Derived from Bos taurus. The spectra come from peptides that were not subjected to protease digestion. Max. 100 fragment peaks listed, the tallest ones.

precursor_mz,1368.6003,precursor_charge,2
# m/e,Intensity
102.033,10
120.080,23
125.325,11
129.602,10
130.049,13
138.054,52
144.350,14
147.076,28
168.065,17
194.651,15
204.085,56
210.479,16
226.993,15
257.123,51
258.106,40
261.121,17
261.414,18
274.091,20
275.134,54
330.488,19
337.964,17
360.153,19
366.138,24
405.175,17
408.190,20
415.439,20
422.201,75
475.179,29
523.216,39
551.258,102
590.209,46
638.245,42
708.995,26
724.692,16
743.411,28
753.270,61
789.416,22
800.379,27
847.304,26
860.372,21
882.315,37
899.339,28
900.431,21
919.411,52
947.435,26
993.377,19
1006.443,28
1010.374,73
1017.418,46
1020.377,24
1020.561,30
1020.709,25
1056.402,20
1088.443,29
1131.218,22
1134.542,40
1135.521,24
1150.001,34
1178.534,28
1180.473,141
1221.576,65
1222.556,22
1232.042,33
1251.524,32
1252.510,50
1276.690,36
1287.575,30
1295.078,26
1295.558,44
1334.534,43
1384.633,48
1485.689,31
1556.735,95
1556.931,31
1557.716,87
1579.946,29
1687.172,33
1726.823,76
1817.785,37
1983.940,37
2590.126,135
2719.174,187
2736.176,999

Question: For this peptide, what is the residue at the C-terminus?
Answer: Q = glutamine.

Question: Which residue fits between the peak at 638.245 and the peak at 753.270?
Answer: The gap comes to 115.025. The residue that fits is aspartate (D), residue mass 115.027.

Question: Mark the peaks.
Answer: 147.08: y1 +Q | 275.13: y2 +Q | 422.20: y3 +F | 919.41: y8 | 1006.44: y9 +S | 1134.54: y10 +K | 1221.58: y11 +S | 1384.63: y12 +Y | 1485.69: y13 +T | 1556.74: y14 +A | 1726.82: y16 +GI | 1983.94: y18 +EQ | 261.12: b2 +YP | 408.19: b3 +F | 523.22: b4 +D | 638.25: b5 +D | 753.27: b6 +D | 882.32: b7 +E | 1010.37: b8 +Q | 1180.47: b10 +GI | 1251.52: b11 +A | 1817.79: b16 | 2590.13: b23 | 1295.56: b23²⁺ | 130.05: y1-NH3 | 257.12: y2-H2O | 258.11: y2-NH3 | 405.18: y3-NH3 | 1334.53: b12-H2O | 2736.18: p | 360.15: PFD internal | 475.18: PFDD internal | 590.21: PFDDD internal | 120.08: Imm-F

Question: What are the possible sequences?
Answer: YPFDDDEQGIATYSKSPDDAVFQQ - 99%

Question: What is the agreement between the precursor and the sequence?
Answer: Taking 1368.6010 as the calculated m/z, the error equals -0.5 ppm.

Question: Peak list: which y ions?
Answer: y1, y2, y3, y8, y9, y10, y11, y12, y13, y14, y16 and y18.